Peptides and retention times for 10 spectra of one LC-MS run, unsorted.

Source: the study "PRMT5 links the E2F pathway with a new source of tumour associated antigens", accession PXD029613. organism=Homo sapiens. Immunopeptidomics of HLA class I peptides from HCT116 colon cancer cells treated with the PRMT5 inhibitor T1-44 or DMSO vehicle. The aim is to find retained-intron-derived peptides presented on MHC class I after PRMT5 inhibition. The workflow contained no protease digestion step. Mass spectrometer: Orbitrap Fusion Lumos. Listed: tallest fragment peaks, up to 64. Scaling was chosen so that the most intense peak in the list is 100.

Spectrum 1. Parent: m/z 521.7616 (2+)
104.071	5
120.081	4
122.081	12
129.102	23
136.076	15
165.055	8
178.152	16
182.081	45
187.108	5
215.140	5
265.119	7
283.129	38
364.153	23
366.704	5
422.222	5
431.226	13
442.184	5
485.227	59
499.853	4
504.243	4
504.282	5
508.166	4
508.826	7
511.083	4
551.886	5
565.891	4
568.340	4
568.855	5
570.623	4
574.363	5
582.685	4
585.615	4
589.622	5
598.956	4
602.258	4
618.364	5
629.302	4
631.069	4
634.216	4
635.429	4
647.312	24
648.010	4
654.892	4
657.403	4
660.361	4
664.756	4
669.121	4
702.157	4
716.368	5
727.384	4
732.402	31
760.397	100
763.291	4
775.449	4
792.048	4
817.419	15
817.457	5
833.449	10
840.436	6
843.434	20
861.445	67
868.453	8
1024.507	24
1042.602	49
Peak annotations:
182.081: y1 +Y
283.129: y2 +T
868.453: y7
647.312: b6
760.397: b7 +L
861.445: b8 +T
431.226: b8 2+
265.119: y2-H2O
629.302: b6-H2O
843.434: b8-H2O
422.222: b8-H2O 2+
732.402: a7
833.449: a8
215.140: int(TL)
136.076: immonium Y
Interpretation: SSQRSTLTY
Confidence: 98%
Retention time: 34.5 min

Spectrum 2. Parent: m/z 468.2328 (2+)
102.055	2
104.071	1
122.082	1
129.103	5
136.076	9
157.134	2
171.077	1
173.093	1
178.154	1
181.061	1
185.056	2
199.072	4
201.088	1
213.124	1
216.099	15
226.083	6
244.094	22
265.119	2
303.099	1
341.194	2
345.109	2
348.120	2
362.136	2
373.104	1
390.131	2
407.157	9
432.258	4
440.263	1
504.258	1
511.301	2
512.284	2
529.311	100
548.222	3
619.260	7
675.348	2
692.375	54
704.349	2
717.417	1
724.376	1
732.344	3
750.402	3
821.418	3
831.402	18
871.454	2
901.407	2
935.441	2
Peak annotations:
432.258: y4
529.311: y5 +P
692.375: y6 +Y
821.418: y7 +E
244.094: b2 +NE
407.157: b3 +Y
511.301: y5-H2O
512.284: y5-NH3
675.348: y6-NH3
226.083: b2-H2O
390.131: b3-NH3
216.099: a2
341.194: int(PSR)
440.263: int(PSRV)
504.258: int(YPSR)
102.055: immonium E
136.076: immonium Y
Interpretation: NEYPSRVA
Confidence: 99%
Retention time: 32.0 min

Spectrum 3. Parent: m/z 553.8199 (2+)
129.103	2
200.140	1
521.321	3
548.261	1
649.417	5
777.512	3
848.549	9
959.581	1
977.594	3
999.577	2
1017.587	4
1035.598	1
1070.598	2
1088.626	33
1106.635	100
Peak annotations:
521.321: y4
649.417: y5 +K
777.512: y6 +K
848.549: y7 +A
977.594: y8 +E
1017.587: b8
200.140: y2-H2O
959.581: y8-H2O
999.577: b8-H2O
1106.635: precursor
Interpretation: EEAKKFRKA
Confidence: 99%
Retention time: 20.5 min

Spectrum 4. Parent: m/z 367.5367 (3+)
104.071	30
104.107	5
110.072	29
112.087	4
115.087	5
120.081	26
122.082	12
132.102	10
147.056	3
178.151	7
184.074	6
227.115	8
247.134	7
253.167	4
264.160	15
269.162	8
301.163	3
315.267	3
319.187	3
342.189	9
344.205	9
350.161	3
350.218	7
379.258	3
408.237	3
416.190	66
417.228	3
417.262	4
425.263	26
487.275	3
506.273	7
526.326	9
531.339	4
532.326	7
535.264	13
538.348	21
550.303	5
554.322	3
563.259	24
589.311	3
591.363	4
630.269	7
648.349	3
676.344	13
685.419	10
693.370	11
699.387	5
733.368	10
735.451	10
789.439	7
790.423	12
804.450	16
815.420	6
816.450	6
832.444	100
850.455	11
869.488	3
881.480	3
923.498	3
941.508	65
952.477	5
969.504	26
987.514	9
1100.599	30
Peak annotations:
132.102: y1 +L
269.162: y2 +H
425.263: y3 +R
538.348: y4 +L
685.419: y5 +F
301.163: b3 +SRG
416.190: b4 +D
563.259: b5 +F
676.344: b6 +L
832.444: b7 +R
969.504: b8 +H
408.237: y3-NH3
227.115: b2-NH3
815.420: b7-NH3
952.477: b8-NH3
535.264: a5
648.349: a6
804.450: a7
941.508: a8
1100.599: precursor
417.262: int(FLR)
554.322: int(FLRH)
110.072: immonium H
112.087: immonium R-NH3
120.081: immonium F
Interpretation: SRGDFLRHL
Confidence: 99%
Retention time: 39.9 min

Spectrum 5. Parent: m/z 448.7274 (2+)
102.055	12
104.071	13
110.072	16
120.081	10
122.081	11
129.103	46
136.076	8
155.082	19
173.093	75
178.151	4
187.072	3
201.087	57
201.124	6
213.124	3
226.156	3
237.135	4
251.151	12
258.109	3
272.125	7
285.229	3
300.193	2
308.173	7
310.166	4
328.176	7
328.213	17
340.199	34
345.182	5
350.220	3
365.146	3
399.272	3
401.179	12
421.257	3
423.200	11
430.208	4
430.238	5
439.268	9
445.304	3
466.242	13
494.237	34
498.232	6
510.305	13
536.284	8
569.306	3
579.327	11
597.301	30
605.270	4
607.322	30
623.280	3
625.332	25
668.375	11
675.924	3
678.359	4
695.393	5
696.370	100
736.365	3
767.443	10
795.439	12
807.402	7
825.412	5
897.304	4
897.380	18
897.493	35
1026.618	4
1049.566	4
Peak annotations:
340.199: y3 +HLA
439.268: y4 +V
510.305: y5 +A
625.332: y6 +D
696.370: y7 +A
825.412: y8 +E
201.087: b2 +AE
272.125: b3 +A
807.402: b8
421.257: y4-H2O
607.322: y6-H2O
678.359: y7-H2O
173.093: a2
187.072: int(AD)
237.135: int(VH)
251.151: int(HL)
258.109: int(ADA)
308.173: int(AVH)
350.220: int(VHL)
423.200: int(DAVH)
102.055: immonium E
110.072: immonium H
Interpretation: AEADAVHLA
Confidence: 99%
Retention time: 41.0 min

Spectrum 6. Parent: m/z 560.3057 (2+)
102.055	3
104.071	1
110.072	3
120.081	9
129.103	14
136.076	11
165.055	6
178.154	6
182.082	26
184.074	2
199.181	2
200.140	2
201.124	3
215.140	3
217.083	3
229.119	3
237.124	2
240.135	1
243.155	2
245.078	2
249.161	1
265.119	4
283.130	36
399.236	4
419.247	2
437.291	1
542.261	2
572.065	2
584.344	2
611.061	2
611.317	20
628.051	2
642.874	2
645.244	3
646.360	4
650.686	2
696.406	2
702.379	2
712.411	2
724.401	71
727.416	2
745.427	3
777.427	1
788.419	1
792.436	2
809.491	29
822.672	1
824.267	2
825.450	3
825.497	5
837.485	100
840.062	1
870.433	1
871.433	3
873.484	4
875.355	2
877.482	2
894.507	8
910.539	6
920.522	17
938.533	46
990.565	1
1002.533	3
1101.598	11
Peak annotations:
182.082: y1 +Y
283.130: y2 +T
877.482: y7
399.236: b3 +IER
611.317: b5 +PD
724.401: b6 +L
837.485: b7 +I
419.247: b7 2+
938.533: b8 +T
265.119: y2-H2O
240.135: b4-NH3 2+
920.522: b8-H2O
215.140: a2
696.406: a6
809.491: a7
910.539: a8
201.124: int(DL-CO)
229.119: int(DL)
102.055: immonium E
136.076: immonium Y
Interpretation: IERPDLITY
Confidence: 99%
Retention time: 59.0 min

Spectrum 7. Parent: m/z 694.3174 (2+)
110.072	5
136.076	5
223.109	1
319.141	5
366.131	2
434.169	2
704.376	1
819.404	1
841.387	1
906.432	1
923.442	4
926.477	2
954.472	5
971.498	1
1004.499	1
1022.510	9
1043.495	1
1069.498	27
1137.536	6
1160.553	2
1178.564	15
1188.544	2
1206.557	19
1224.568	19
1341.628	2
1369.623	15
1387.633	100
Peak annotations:
319.141: y2 +HY
434.169: y3 +D
923.442: y7
1022.510: y8 +V
1137.536: y9 +D
1224.568: y10 +S
366.131: b3 +YSD
841.387: b7
954.472: b8 +I
1069.498: b9 +D
1206.557: b10 +H
1004.499: y8-H2O
1188.544: b10-H2O
223.109: a2
926.477: a8
1178.564: a10
1387.633: precursor
110.072: immonium H
136.076: immonium Y
Interpretation: YSDVGRYIDHY
Confidence: 99%
Retention time: 50.0 min

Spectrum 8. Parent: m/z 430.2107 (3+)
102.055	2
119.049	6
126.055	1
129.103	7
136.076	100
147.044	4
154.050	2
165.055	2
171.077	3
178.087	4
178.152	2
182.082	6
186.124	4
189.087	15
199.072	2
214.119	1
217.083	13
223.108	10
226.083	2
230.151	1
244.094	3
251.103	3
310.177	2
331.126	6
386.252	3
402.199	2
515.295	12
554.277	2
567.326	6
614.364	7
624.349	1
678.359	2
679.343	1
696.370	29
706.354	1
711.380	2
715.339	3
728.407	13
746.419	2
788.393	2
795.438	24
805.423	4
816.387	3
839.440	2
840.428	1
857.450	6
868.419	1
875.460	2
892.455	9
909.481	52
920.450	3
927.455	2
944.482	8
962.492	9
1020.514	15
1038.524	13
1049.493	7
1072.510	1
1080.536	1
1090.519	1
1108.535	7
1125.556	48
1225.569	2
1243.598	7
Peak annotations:
182.082: y1 +Y
310.177: y2 +K
567.326: y4 +RT
696.370: y5 +E
795.438: y6 +V
909.481: y7 +N
1038.524: y8 +E
1125.556: y9 +S
251.103: b2 +YS
554.277: b9 2+
678.359: y5-H2O
679.343: y5-NH3
892.455: y7-NH3
1020.514: y8-H2O
1108.535: y9-NH3
1090.519: b9-NH3
223.108: a2
186.124: int(NV-CO)
189.087: int(SE-CO)
199.072: int(SE-H2O)
214.119: int(NV)
217.083: int(SE)
226.083: int(EN-H2O)
230.151: int(TK)
244.094: int(EN)
331.126: int(SEN)
386.252: int(RTK)
515.295: int(ERTK)
102.055: immonium E
136.076: immonium Y
Interpretation: YSENVERTKY
Confidence: 99%
Retention time: 31.3 min

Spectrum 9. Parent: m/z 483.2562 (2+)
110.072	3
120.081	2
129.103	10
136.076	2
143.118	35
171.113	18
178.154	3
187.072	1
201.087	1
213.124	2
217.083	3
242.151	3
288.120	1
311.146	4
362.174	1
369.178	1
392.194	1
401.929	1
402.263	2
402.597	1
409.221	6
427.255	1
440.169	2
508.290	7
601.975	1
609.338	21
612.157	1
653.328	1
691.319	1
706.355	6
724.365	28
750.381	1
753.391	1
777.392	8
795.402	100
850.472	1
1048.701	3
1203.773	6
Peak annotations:
409.221: y3 +YRA
508.290: y4 +V
609.338: y5 +T
724.365: y6 +D
795.402: y7 +A
171.113: b2 +AV
242.151: b3 +A
392.194: y3-NH3
706.355: y6-H2O
777.392: y7-H2O
143.118: a2
187.072: int(AD)
217.083: int(DT)
288.120: int(ADT)
136.076: immonium Y
Interpretation: AVADTVYRA
Confidence: 99%
Retention time: 39.1 min

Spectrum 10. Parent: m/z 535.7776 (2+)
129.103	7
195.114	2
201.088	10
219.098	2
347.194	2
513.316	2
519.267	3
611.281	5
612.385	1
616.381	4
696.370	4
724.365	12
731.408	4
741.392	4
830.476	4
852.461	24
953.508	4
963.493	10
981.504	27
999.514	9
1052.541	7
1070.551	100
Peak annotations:
219.098: y2 +EA
347.194: y3 +K
616.381: y5 +RI
731.408: y6 +D
830.476: y7 +V
611.281: b5
724.365: b6 +I
852.461: b7 +K
981.504: b8 +E
201.088: y2-H2O
963.493: b8-H2O
696.370: a6
953.508: a8
1070.551: precursor
513.316: int(DRIK)
Interpretation: [-17.0265]-QEVDRIKEA
Confidence: 99%
Retention time: 39.6 min